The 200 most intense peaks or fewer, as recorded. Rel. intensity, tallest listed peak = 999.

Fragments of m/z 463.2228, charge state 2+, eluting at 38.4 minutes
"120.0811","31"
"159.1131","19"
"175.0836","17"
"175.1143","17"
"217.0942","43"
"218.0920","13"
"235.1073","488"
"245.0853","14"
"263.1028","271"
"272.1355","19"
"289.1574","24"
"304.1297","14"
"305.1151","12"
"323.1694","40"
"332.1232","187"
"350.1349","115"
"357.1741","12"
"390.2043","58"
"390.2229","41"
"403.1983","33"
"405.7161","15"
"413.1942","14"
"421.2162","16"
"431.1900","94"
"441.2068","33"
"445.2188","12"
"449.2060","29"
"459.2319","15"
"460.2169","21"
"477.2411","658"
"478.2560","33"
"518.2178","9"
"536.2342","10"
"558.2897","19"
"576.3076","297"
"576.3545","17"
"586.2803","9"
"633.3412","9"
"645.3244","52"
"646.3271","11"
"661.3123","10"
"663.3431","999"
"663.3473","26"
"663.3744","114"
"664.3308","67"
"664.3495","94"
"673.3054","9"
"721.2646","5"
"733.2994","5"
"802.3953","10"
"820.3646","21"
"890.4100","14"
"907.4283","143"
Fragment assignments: y2 +NR at 289.1574, y3 +T at 390.2043, y4 +S at 477.2411, y5 +V at 576.3076, y6 +S at 663.3431, y7++ +F at 405.7161, b2 +DF at 263.1028, b3 +S at 350.1349, b4 +V at 449.2060, b5 +S at 536.2342, y2-NH3 at 272.1355, y4-H2O at 459.2319, y4-NH3 at 460.2169, y5-H2O at 558.2897, y6-H2O at 645.3244, y6-H2O++ at 323.1694, b3-H2O at 332.1232, b4-H2O at 431.1900, b5-H2O at 518.2178, a2 at 235.1073, immonium F at 120.0811, y6-H2O 13C at 646.3271
Peptide: DFSVSTNR
Certainty: 0.99
Mods: none
Theoretical neutral mass: 924.4301 Da
Share of listed intensity explained: 79%
Backbone bonds with an ion: 6 of 7
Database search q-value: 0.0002
Neutral mass: 924.431 Da

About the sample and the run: The sample analysed here came from Fasciola hepatica. Extracellular vesicles from 5 h adult worm excretory-secretory culture, concentrated by gravity flow dialysis (1000 kDa) and 0.2 µm filtered; in-solution trypsin digestion, C18 stage tip, nanoLC-ESI-MS/MS on Orbitrap Fusion, Mascot/Scaffold search. Recorded for this sample: material: extracellular vesicles from excretory-secretory products; time: adult stage, 5 h culture; extract: gravity flow dialysis isolation. The proteins had been digested by trypsin.